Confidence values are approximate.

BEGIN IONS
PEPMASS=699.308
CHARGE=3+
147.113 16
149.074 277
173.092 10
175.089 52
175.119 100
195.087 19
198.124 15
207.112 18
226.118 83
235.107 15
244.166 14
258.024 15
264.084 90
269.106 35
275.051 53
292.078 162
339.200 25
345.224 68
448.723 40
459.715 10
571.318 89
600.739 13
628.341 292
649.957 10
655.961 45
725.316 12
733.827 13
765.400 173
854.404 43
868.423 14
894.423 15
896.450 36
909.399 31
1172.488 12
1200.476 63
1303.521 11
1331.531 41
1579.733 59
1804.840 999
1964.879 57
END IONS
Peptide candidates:
* MC[Carbamidomethyl]PQLQQYEMHGPEGLR with a sodium ion in place of a proton (+21.982 Da); the site is not settled | 0.90
From protein: Alpha-2-macroglobulin (A2M, P01023) | Position in protein: 688-704 | Taxon: Homo sapiens | Neutral mass: 2094.902 Da
Marked peaks:
  175.119 y(1)
  345.224 y(3)
  571.318 y(5)
  628.341 y(6)
  765.400 y(7)
  896.450 y(8)
  448.723 y(8)++
  733.827 y(12)++
  1579.733 y(13)
  854.404 y(14)++
  1804.840 y(15)
  1964.879 y(16)
  292.078 b(2)
  1200.476 b(9)
  1331.531 b(10)
  725.316 y(12)-NH3++
  264.084 a(2)
  1172.488 a(9)
  1303.521 a(10)
  195.087 int HG
  198.124 int PQ-CO
  226.118 int PQ
  269.106 int MH
  339.200 int PQL

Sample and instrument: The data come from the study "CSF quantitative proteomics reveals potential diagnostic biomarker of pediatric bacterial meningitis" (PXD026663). Sample species: Homo sapiens. Experimental condition: material: cerebrospinal fluid. Enzymatic digestion was performed using trypsin. The data come from Q Exactive. Processing: isotope clusters collapsed and converted to charge 1; other peaks left as measured.